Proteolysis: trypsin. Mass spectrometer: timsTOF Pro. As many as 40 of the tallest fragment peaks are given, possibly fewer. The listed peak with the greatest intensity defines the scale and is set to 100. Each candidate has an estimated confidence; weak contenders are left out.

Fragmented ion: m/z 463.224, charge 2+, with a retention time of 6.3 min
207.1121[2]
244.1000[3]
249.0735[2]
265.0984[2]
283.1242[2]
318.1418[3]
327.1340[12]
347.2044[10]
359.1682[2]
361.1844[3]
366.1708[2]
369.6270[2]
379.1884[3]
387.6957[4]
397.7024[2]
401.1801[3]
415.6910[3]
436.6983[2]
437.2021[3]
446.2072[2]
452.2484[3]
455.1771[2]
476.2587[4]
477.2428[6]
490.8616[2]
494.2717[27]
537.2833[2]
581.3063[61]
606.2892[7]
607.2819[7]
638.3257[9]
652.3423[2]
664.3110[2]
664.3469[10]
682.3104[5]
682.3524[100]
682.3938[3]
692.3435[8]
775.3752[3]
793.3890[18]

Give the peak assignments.
y(3) +TAR at 347.2044 | y(4) +F at 494.2717 | y(5) +S at 581.3063 | y(6) +T at 682.3524 | y(4)-H2O at 476.2587 | y(4)-NH3 at 477.2428 | y(6)-H2O at 664.3469 | y(7)-NH3 at 793.3890 | b(3)-H2O at 327.1340 | int TSFT at 437.2021

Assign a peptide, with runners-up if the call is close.
1. DQTSFTAR | 99%

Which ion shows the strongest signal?
Peak m/z 682.3524 -> y(6): the last 6 residues (TSFTAR), charge 1+.

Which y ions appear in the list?
y3, y4, y5 and y6.

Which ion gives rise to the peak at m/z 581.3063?
The m/z 581.3063 peak is y(5), meaning the last 5 residues (SFTAR), charge 1+.

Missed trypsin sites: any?
Zero missed sites.